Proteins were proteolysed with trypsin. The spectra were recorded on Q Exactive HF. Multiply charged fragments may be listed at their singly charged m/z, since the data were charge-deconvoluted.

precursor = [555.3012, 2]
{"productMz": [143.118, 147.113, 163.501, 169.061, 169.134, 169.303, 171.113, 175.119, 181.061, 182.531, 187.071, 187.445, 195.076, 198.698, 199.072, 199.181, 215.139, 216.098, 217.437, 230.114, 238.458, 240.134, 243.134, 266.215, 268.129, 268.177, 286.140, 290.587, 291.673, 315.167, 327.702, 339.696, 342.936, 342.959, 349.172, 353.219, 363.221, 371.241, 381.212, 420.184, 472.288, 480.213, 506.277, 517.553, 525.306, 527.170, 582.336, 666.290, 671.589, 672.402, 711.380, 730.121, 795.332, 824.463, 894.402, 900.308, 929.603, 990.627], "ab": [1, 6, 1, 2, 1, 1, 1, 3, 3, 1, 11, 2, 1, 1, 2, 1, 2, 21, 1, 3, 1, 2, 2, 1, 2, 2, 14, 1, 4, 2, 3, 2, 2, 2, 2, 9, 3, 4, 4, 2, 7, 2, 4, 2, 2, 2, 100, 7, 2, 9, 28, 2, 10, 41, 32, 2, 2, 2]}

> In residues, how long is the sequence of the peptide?
Peptide length = 10 residues.

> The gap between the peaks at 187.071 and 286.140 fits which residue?
A gap of 99.069 fits valine (V), residue mass 99.068.

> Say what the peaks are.
169.061 [b2-H2O]; 175.119 [y1]; 187.071 [b2]; 215.139 [int. LE-CO]; 243.134 [int. LE]; 268.129 [b3-H2O]; 286.140 [b3]; 291.673 [y5²⁺]; 371.241 [y3]; 381.212 [b4-H2O]; 582.336 [y5]; 711.380 [y6]; 824.463 [y7]

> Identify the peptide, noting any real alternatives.
EGVLEPNPVR (99%)

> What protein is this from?
Coiled-coil domain-containing protein 9 (Ccdc9, Q8VC31), residues 181 to 190.